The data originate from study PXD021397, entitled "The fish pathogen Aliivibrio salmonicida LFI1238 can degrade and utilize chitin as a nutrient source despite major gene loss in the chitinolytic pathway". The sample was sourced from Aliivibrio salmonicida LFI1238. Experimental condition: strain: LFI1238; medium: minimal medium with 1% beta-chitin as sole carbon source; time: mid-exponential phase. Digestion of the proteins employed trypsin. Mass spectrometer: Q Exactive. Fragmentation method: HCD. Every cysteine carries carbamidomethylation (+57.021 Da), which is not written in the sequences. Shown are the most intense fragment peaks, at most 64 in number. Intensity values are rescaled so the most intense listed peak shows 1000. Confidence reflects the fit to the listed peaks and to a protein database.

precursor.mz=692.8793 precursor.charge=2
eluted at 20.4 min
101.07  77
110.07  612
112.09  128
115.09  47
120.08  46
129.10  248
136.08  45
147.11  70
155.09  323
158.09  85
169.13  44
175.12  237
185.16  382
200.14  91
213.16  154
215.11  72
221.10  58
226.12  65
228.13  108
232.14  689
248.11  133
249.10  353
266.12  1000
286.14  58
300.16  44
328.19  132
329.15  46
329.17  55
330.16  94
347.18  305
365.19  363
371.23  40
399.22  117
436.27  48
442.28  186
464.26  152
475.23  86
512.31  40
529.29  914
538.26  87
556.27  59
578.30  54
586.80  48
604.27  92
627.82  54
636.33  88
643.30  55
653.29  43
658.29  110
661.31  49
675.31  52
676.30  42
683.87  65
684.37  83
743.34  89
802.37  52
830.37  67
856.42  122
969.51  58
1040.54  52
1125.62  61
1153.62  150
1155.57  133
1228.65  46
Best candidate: IVDALIRENEGR (confidence 99%)
Modified residues: none
Molecular formula: C58H101N19O20
Backbone bonds with an ion: 8 of 11
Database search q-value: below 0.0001
From protein: Uroporphyrinogen decarboxylase (hemE, B6ENB7)
Species: Aliivibrio salmonicida
Order not fixed by the main ion series: I1-V2, I6-R7, N9-E10
Fragment matches:
112.09: imm(R-NH3)
158.09: y1-NH3
175.12: y1
185.16: a2
213.16: b2
215.11: y2-NH3
232.14: y2
286.14: int VDA
300.16: int DAL
328.19: b3
371.23: a4
399.22: b4
475.23: y4
512.31: b5
529.29: y9++
586.80: y10++
604.27: y5
683.87: parent-H2O++
684.37: parent-NH3++
743.34: y6-NH3
856.42: y7-NH3
969.51: y8-NH3
1040.54: y9-NH3
1125.62: a10
1153.62: b10
1155.57: y10-NH3